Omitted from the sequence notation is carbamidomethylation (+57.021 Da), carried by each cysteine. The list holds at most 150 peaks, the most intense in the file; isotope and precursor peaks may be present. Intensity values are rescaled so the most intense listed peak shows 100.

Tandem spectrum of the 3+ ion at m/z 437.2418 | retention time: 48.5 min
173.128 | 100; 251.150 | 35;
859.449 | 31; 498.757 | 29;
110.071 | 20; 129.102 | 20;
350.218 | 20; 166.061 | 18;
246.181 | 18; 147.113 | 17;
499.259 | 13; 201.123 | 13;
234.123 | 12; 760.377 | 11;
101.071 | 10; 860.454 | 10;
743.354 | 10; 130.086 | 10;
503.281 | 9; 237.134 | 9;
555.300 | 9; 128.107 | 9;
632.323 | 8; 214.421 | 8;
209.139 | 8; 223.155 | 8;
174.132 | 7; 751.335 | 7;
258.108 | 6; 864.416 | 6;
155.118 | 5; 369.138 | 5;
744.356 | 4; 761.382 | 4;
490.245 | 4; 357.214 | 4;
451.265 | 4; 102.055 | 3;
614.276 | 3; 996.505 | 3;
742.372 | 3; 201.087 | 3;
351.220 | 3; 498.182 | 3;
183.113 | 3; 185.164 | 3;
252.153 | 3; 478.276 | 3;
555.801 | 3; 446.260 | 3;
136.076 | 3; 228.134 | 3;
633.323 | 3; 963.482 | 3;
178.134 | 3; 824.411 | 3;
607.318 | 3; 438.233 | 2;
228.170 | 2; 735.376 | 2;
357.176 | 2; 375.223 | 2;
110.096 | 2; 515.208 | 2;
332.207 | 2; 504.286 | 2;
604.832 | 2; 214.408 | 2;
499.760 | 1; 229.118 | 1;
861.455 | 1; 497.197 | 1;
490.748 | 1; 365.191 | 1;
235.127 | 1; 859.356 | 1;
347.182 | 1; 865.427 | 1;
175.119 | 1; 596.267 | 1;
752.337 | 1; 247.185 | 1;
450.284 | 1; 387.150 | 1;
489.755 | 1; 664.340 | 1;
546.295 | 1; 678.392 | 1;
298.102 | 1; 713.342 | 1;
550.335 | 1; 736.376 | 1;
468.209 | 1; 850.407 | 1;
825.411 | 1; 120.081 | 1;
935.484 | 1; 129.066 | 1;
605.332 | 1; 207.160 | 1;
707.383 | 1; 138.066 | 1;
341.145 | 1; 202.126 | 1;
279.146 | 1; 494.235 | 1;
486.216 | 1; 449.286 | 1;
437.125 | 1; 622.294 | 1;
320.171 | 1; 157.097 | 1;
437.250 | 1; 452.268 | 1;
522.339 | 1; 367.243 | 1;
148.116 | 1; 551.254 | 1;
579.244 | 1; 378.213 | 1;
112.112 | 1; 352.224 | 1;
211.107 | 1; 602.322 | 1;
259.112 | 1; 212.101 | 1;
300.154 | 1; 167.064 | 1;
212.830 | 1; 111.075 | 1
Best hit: TVIHVQEGAEVK
P(correct): 0.99
Calculated monoisotopic mass: 1308.7038 Da
Share of listed intensity explained: 79%
Cleavages seen: 11 of 11
Protein match: DNA-directed RNA polymerase subunit beta' (rpoC, B9L7J7)
Residues: 1231-1242
Measured neutral mass: 1308.704 Da
Order not fixed by the main ion series: none
Annotation:
101.071	immonium Q
102.055	immonium E
110.071	immonium H
111.075	immonium H isotope
129.066	internal-GA
129.102	y1-H2O+
130.086	y1-NH3+
147.113	y1+
148.116	y1+ isotope
173.128	a2+
174.132	a2+ isotope
183.113	b2-H2O+
201.087	internal-AE
201.123	b2+
202.126	b2+ isotope
209.139	internal-HV-CO
211.107	internal-EV-H2O
223.155	internal-IH-CO
228.134	internal-VQ
228.170	y2-H2O+
229.118	internal-EV
237.134	internal-HV
246.181	y2+
247.185	y2+ isotope
251.150	internal-IH
252.153	internal-IH isotope
258.108	internal-QE
259.112	internal-QE isotope
300.154	internal-AEV
350.218	internal-VIH
351.220	internal-VIH isotope
352.224	internal-VIH 2nd isotope
357.176	internal-VQE
357.214	y3-H2O+
365.191	internal-HVQ
375.223	y3+
387.150	internal-EGAE
446.260	y4+
449.286	internal-VIHV
451.265	b4+
452.268	b4+ isotope
478.276	internal-IHVQ
489.755	y9-H2O++
490.245	y9-NH3++
490.748	y9-NH3++ isotope
494.235	internal-HVQE
498.757	y9++
499.259	y9++ isotope
499.760	y9++ 2nd isotope
503.281	y5+
504.286	y5+ isotope
522.339	a5+
546.295	y10-H2O++
550.335	b5+
555.300	y10++
555.801	y10++ isotope
604.832	y11++
605.332	y11++ isotope
632.323	y6+
633.323	y6+ isotope
678.392	b6+
742.372	y7-H2O+
743.354	y7-NH3+
744.356	y7-NH3+ isotope
760.377	y7+
761.382	y7+ isotope
859.449	y8+
860.454	y8+ isotope
861.455	y8+ 2nd isotope
935.484	b9+
996.505	y9+

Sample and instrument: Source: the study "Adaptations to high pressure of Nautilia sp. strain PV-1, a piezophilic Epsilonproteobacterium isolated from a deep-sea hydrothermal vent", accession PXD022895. Sample species: Nautilia sp. PV-1. Experimental condition: strain: PV-1; material: cells; genome: NZ_CP026530. Proteolysis: trypsin. Spectra from Q Exactive HF.